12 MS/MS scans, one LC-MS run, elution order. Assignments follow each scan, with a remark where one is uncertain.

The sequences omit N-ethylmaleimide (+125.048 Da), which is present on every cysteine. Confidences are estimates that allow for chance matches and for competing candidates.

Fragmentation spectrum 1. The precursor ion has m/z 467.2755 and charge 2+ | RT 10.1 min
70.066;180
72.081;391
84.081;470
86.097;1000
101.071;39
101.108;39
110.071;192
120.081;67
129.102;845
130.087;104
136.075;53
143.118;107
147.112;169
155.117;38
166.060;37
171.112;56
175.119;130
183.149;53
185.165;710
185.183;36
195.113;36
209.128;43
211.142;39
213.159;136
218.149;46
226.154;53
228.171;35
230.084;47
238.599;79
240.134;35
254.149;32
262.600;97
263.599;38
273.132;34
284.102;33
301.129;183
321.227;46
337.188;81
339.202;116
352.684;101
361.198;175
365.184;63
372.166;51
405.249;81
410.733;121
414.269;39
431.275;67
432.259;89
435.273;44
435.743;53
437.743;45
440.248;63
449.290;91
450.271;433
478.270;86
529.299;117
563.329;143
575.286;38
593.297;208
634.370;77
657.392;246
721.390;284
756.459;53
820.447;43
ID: IVKDLM[Oxidation]AK, 99%
Protein match: Phosphoglycerate kinase 1 (Pgk1, P16617) | Stretches of unproven order: none
Fragment annotation:
  72.08 immonium V
  84.08 immonium K-NH3
  86.10 immonium L/I
  101.11 immonium K
  129.10 y1-H2O
  130.09 y1-NH3
  147.11 y1
  185.17 a2
  213.16 b2
  218.15 y2
  228.17 internal VK
  352.68 y6-NH3 2+
  361.20 y6 2+
  365.18 y3
  410.73 y7 2+
  414.27 y4-CH4SO
  435.27 precursor-CH4SO 2+
  478.27 y4
  529.30 y5-CH4SO
  575.29 y5-H2O
  593.30 y5
  657.39 y6-CH4SO
  721.39 y6
  756.46 y7-CH4SO

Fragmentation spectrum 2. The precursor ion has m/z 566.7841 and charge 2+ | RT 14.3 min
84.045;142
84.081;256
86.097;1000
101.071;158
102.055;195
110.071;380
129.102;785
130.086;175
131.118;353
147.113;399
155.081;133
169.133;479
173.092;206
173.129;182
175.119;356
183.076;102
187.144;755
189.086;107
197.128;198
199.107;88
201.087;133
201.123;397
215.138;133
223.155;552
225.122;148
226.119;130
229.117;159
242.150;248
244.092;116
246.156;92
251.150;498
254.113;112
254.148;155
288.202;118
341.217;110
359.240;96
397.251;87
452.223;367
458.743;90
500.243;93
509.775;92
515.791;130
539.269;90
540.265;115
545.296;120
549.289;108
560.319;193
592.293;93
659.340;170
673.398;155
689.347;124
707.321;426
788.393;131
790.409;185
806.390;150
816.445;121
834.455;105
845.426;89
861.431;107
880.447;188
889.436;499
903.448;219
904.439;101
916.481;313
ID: EAAATYEHIK, 80%; or something else, 20%
Fragment annotation:
  84.05 immonium E-H2O
  84.08 immonium K-NH3
  86.10 immonium L/I
  102.06 a1
  110.07 immonium H
  129.10 y1-H2O
  130.09 y1-NH3
  147.11 y1
  173.09 a2
  183.08 b2-H2O
  201.09 b2
  254.11 b3-H2O
  397.25 y3
  790.41 y6
Probable second peptide in the scan: VEPVDASGTEK (2+), giving b2 229.12, b5 540.27, y6 592.29, y7 707.32, y8 806.39

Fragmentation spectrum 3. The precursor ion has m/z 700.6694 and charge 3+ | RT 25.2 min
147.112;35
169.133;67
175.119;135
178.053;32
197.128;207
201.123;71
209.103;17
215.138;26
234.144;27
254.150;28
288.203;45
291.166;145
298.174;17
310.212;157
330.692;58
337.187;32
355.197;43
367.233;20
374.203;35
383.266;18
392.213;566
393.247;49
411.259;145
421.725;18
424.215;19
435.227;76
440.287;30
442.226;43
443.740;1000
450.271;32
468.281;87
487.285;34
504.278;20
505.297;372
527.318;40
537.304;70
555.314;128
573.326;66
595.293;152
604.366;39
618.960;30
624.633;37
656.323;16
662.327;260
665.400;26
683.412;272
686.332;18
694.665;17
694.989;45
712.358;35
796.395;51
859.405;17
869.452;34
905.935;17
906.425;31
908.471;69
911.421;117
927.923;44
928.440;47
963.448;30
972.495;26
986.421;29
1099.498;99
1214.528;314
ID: DLPNRAEDTSDPERTVER, 90%
Protein match: Ryanodine receptor 2 (Ryr2, B0LPN4) | Stretches of unproven order: P3-E7, T9-S10, P12-E13, T15-E17
Fragment annotation:
  175.12 y1
  201.12 a2
  298.17 a3
  330.69 y5 2+
  435.23 y7-NH3 2+
  443.74 y7 2+
  504.28 y4
  595.29 y10 2+
  624.63 y16 3+
  662.33 y17 3+
  694.67 precursor-H2O 3+
  694.99 precursor-NH3 3+
  712.36 internal PERTVE
  796.40 b7
  869.45 y7-NH3
  911.42 b8
  927.92 y16-NH3 2+
  963.45 b17 2+
  1099.50 b10
  1214.53 b11

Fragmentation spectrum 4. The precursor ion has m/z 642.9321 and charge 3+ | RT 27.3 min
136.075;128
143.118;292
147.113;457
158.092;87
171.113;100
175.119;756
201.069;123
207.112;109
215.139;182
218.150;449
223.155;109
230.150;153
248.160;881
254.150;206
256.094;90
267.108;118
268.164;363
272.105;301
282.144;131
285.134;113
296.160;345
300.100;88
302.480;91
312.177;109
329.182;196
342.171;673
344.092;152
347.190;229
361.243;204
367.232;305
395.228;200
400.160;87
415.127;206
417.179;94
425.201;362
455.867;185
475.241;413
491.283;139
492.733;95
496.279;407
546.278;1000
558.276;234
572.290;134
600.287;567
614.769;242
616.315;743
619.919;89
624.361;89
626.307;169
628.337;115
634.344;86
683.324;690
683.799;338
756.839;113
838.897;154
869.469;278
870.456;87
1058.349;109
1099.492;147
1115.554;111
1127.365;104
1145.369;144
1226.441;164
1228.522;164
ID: ACDFHEDDSVHAYHR, 99%
Protein match: Endonuclease (Endog, A6JTV7) | Stretches of unproven order: A1-C2, F4-H5, S9-V10
Fragment annotation:
  136.08 immonium Y
  158.09 y1-NH3
  175.12 y1
  272.11 a2
  300.10 b2
  312.18 y2
  342.17 y5 2+
  400.16 internal DFH
  415.13 b3
  475.24 y3
  492.73 y8 2+
  546.28 y4
  614.77 y10 2+
  756.84 y12 2+
  1058.35 b8
  1099.49 y9
  1127.37 b9-H2O
  1226.44 b10-H2O
  1228.52 y10

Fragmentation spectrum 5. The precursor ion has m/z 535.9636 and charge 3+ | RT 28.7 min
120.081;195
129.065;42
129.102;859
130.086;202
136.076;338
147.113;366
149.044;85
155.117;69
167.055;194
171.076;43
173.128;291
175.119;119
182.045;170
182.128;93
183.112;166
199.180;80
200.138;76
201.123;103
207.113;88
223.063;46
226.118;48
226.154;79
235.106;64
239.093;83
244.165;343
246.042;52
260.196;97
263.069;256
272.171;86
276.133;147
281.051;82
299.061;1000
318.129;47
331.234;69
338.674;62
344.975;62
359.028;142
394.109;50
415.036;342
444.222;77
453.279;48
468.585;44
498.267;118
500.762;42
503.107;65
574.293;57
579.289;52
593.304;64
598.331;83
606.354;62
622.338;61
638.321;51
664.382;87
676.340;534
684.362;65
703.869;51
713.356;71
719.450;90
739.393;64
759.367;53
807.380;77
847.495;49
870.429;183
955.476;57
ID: KAYATSHQIFQAIK, 99%
Protein match: MICOS complex subunit (Apool, A6IV95) | Stretches of unproven order: A4-H7
Fragment annotation:
  120.08 immonium F
  129.10 y1-H2O
  130.09 y1-NH3
  136.08 immonium Y
  147.11 y1
  182.13 b2-H2O
  183.11 b2-NH3
  200.14 b2
  260.20 y2
  331.23 y3
  444.22 b8 2+
  500.76 b9 2+
  574.29 b10 2+
  606.35 y5
  622.34 y11 2+
  638.32 b11 2+
  703.87 y12 2+
  719.45 y6
  739.39 y13 2+
  759.37 b7
  847.50 y7
Probable second peptide in the scan: DM[Oxidation]MPGSYPR (2+), giving y1 175.12, b2 263.07, y2 272.17, b3 394.11, y5 579.29, y6 676.34, y7 807.38

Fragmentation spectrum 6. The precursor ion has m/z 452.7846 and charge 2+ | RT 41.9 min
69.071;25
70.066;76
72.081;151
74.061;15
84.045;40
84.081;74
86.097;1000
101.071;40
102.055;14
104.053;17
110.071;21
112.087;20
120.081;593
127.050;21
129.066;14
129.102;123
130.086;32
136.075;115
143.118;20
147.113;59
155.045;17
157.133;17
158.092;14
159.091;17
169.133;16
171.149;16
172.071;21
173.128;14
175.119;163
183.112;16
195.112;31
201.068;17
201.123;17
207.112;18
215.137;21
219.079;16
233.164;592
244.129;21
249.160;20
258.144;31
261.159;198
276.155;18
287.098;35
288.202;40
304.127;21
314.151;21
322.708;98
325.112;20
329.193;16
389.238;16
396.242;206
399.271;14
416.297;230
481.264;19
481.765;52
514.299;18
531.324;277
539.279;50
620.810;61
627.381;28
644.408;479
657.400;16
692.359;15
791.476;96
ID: LFLDKIR, 99%
Stretches of unproven order: none
Fragment annotation:
  84.08 immonium K-NH3
  86.10 immonium L/I
  112.09 immonium R-NH3
  120.08 immonium F
  158.09 y1-NH3
  175.12 y1
  233.16 a2
  244.13 internal DK
  261.16 b2
  288.20 y2
  322.71 y5 2+
  396.24 y6 2+
  399.27 y3-NH3
  416.30 y3
  514.30 y4-NH3
  531.32 y4
  627.38 y5-NH3
  644.41 y5
  791.48 y6

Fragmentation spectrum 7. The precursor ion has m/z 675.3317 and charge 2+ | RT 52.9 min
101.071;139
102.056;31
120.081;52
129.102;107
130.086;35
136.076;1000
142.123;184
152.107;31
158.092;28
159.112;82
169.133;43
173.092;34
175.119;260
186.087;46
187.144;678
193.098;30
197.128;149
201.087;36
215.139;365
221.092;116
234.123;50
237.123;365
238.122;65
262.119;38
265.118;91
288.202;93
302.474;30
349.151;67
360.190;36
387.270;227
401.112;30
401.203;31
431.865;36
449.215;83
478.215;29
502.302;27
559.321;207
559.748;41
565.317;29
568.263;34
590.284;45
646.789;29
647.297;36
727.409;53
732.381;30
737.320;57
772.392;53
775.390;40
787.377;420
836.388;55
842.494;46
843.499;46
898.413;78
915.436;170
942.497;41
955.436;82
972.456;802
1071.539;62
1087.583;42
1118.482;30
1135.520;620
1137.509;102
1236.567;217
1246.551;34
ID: ITYGQCGDVLR, 99%
Stretches of unproven order: none
Fragment annotation:
  101.07 immonium Q
  136.08 immonium Y
  158.09 y1-NH3
  175.12 y1
  186.09 internal GQ
  187.14 a2
  193.10 internal YG-CO
  197.13 b2-H2O
  215.14 b2
  221.09 internal YG
  237.12 internal TY-CO
  265.12 internal TY
  288.20 y2
  349.15 internal YGQ
  360.19 b3-H2O
  387.27 y3
  401.11 internal CGD
  449.22 y7-H2O 2+
  478.22 y8-NH3 2+
  502.30 y4
  559.32 y5
  559.75 y9-NH3 2+
  568.26 y9 2+
  787.38 y6
  898.41 y7-NH3
  915.44 y7
  955.44 y8-NH3
  972.46 y8
  1135.52 y9
  1236.57 y10

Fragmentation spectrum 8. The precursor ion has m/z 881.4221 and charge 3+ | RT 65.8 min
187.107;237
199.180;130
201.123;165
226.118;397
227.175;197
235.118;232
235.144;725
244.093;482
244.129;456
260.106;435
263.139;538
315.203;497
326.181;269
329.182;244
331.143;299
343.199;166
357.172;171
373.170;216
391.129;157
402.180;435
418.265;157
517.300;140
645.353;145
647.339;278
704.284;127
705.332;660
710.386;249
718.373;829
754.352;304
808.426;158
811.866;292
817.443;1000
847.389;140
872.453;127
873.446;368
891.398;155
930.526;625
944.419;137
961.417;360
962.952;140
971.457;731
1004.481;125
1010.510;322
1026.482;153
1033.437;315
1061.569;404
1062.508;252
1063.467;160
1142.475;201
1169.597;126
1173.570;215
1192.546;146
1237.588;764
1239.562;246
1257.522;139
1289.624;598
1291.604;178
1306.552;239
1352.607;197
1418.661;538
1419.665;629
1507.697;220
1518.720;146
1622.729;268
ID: AGMAAIADPHNQLDPNSMYQELQK, 90%
Protein match: long-chain-fatty-acid--CoA ligase (Slc27a1, Q6GMM8) | Stretches of unproven order: A1-M3, I6-D8, P9-L13, P15-N16, S17-M18, E21-K24
Fragment annotation:
  260.11 b3
  331.14 b4
  402.18 b5
  517.30 y4
  645.35 y5
  808.43 y6
  962.95 y16-NH3 2+
  971.46 y16 2+
  1026.48 y8
  1063.47 b20 2+
  1237.59 y10
  1239.56 b23-H2O 2+
  1352.61 y11

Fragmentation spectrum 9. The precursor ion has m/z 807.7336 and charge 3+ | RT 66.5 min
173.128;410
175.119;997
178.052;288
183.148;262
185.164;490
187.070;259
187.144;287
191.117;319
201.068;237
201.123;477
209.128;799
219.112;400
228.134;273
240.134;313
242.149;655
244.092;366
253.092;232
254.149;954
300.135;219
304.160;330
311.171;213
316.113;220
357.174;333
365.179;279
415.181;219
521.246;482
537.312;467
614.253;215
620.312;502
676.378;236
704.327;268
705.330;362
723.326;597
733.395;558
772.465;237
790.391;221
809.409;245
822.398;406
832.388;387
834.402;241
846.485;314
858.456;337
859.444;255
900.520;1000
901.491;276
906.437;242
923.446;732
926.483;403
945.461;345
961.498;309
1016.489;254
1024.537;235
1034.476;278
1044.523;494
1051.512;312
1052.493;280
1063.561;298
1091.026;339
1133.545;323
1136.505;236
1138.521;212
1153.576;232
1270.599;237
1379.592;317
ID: LQDYTGVEKDEVVLQCEISK, 90%
Stretches of unproven order: L1-Q2, Y4-E8, K9-V12, C16-K20
Fragment annotation:
  242.15 b2
  357.17 b3
  704.33 y5
  832.39 y6
  859.44 b15 2+
  906.44 b8
  945.46 y7
  1016.49 b9-H2O
  1044.52 y8

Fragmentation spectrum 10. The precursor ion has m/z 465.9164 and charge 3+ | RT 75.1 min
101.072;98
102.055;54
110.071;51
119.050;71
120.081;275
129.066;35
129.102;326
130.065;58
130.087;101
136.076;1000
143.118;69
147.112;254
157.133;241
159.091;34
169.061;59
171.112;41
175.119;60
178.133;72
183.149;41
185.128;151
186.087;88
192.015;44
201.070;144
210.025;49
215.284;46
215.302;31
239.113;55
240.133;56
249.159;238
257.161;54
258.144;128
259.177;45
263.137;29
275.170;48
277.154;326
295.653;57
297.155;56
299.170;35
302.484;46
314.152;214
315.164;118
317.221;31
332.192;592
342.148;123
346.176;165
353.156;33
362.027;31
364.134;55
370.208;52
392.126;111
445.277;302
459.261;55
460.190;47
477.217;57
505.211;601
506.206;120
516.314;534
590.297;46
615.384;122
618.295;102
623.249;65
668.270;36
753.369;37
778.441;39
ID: LYCIYVAIGQK, 99%
Stretches of unproven order: L1-Y2
Fragment annotation:
  101.07 immonium Q
  129.10 y1-H2O
  130.09 y1-NH3
  136.08 immonium Y
  143.12 internal VA-CO
  147.11 y1
  157.13 internal AI-CO
  171.11 internal VA
  185.13 internal AI
  186.09 internal GQ
  249.16 a2
  257.16 y2-H2O
  258.14 y2-NH3
  263.14 internal YV
  275.17 y2
  277.15 b2
  299.17 internal IGQ
  314.15 internal CI-CO
  315.16 y3-NH3
  332.19 y3
  342.15 internal CI
  364.13 internal YC-CO
  370.21 internal AIGQ
  392.13 internal YC
  445.28 y4
  477.22 a3
  505.21 b3
  516.31 y5
  590.30 a4
  615.38 y6
  618.30 b4
  668.27 internal YCIY
  778.44 y7

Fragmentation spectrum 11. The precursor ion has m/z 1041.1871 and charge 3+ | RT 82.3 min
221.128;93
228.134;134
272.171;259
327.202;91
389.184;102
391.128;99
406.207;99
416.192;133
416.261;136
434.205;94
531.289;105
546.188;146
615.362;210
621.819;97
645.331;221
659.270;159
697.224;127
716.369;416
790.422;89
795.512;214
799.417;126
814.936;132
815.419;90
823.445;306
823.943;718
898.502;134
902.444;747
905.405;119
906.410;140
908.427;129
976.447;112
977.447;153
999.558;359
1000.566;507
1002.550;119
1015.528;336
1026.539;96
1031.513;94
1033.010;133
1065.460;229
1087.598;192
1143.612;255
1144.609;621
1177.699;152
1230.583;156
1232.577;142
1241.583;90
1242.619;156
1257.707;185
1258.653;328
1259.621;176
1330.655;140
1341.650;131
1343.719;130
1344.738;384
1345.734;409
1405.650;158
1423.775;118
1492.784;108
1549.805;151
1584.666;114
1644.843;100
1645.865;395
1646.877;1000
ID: VNTLNKEVQSEFVEVM[Oxidation]NEIWANDQIR, 90%
Stretches of unproven order: V1-V8, Q9-E11, F12-V15, M16-E18, Q24-R26
Fragment annotation:
  391.13 internal M[Oxidation]NE
  416.26 y3
  531.29 y4
  621.82 b11 2+
  645.33 y5
  716.37 y6
  898.50 b8
  902.44 y7
  1015.53 y8
  1230.58 b21-NH3 2+
  1241.58 y10-NH3
  1242.62 b11
  1341.65 y11-CH4SO
  1405.65 y11

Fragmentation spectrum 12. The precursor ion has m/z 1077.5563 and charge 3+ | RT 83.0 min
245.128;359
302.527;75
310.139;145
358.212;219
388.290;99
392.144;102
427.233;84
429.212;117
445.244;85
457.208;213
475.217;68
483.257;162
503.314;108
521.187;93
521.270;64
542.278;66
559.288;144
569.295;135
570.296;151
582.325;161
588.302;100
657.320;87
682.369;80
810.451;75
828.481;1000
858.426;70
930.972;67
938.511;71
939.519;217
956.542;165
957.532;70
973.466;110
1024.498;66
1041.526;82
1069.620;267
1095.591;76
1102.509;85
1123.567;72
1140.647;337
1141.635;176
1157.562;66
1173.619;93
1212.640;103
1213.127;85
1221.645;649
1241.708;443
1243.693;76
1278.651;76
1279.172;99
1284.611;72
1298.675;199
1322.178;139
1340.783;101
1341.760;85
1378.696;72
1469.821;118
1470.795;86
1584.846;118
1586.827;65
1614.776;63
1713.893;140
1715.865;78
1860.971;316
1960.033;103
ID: ETPFLSNPGTNLVFEDEVTALQPEVDKLK, 99%
Protein match: 5'-nucleotidase (Nt5e, P21588) | Stretches of unproven order: E1-F4, P8-L12, P23-V25, K27-K29
Fragment annotation:
  245.13 internal PF
  310.14 b3-H2O
  358.21 internal PFL
  388.29 y3
  392.14 internal FED
  445.24 internal PFLS
  457.21 b4-H2O
  475.22 b4
  483.26 internal PGTNL
  503.31 y4
  521.19 internal FEDE
  559.29 internal PFLSN
  569.30 internal PEVDK
  570.30 b5-H2O
  582.33 internal PGTNLV
  588.30 b5
  657.32 b6-H2O
  828.48 y7
  930.97 y16 2+
  939.52 y8-NH3
  956.54 y8
  1069.62 y9
  1140.65 y10
  1212.64 y22-H2O 2+
  1213.13 y22-NH3 2+
  1221.65 y22 2+
  1241.71 y11
  1278.65 y23 2+
  1322.18 y24 2+
  1340.78 y12
  1378.70 y25 2+
  1469.82 y13
  1584.85 y14
  1713.89 y15
  1860.97 y16
  1960.03 y17

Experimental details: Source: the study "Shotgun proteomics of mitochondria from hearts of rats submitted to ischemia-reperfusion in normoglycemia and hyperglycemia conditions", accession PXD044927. The sample was prepared from Rattus norvegicus. The enzyme used for digestion was trypsin. The instrument used was Q Exactive HF.